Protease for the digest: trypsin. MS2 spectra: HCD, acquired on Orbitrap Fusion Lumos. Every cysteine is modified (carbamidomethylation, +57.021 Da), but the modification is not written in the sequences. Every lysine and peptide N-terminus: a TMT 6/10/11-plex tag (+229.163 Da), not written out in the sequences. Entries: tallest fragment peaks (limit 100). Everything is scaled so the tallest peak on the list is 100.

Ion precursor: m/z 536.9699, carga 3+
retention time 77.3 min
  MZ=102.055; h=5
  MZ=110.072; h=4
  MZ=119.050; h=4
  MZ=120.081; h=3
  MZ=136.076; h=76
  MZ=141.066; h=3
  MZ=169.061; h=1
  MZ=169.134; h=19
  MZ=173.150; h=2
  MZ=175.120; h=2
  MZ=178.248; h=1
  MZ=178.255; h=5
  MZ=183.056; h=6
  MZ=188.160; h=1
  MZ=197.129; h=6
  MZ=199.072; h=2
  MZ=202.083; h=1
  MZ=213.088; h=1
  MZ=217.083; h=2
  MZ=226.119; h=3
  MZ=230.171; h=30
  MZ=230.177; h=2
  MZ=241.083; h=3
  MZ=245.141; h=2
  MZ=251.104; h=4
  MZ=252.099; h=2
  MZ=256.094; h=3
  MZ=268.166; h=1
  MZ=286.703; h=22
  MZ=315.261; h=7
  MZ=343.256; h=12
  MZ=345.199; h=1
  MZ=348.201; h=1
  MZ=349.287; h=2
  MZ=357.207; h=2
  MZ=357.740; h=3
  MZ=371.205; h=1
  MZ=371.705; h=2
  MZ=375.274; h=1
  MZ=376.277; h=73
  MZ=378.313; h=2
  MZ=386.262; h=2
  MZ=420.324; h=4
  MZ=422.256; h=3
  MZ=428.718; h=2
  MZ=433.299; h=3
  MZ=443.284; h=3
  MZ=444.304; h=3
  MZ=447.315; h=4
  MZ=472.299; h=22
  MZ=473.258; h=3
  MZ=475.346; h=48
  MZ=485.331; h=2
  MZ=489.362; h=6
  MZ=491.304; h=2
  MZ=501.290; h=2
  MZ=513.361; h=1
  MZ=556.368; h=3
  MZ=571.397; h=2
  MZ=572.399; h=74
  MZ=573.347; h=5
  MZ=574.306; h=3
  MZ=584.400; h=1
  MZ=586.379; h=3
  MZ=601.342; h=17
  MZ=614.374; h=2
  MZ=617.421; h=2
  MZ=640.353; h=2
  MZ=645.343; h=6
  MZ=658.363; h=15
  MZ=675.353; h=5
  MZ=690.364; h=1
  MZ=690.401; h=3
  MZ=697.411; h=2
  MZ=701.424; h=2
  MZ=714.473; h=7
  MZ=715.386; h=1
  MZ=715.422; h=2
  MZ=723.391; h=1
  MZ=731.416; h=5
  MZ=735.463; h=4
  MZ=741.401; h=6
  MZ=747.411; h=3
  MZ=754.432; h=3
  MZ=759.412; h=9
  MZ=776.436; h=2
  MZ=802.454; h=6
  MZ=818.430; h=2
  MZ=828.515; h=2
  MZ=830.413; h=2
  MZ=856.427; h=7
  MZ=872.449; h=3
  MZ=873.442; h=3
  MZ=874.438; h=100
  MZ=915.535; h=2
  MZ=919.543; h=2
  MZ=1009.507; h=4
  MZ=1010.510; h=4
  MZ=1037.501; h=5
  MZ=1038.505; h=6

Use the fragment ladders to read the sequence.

The neutral mass of the precursor (m/z 536.9699, 3+) is 1607.888 Da.

y series (read from the C-terminus; start 19.018, water plus a proton):
y1 376.277: +357.259 = K(+229.16)
y2 475.346: +99.069 = V
y3 572.399: +97.053 = P
y4 735.463: +163.064 = Y
Beyond the last y ion, up to the whole peptide (MH+): 873.43 = an unresolved gap

b series read N-terminus first; origin at a proton (1.007):
b1 343.256: +342.249 = L/I with the terminal +229.16
b2 472.299: +129.043 = E
b3 601.342: +129.043 = E
b4 658.363: +57.021 = G
b5 759.412: +101.049 = T
b6 874.438: +115.026 = D
b7 1037.501: +163.063 = Y
Subtract the last b ion from the whole peptide (MH+, less water): 553.38 = an unresolved gap

This spectrum was matched to LEEGTDYPVK, which has a computed mass of 1607.881 Da. The masses do not tell L from I, so that choice is not read from the ladders.

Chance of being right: 99%
Assigned peaks: 102.055: immonium E, 136.076: immonium Y, 169.134: internal-PV-CO, 197.129: internal-PV, 199.072: internal-TD-H2O, 217.083: internal-TD, 230.171: cleaved tag, 286.703: y3^2, 315.261: a1, 343.256: b1, 376.277: y1, 444.304: a2, 472.299: b2, 475.346: y2, 572.399: y3, 573.347: a3, 601.342: b3, 640.353: b4-H2O, 658.363: b4, 731.416: a5, 735.463: y4, 741.401: b5-H2O, 759.412: b5, 856.427: b6-H2O, 874.438: b6, 1009.507: a7, 1010.510: a7+i, 1037.501: b7, 1038.505: b7+i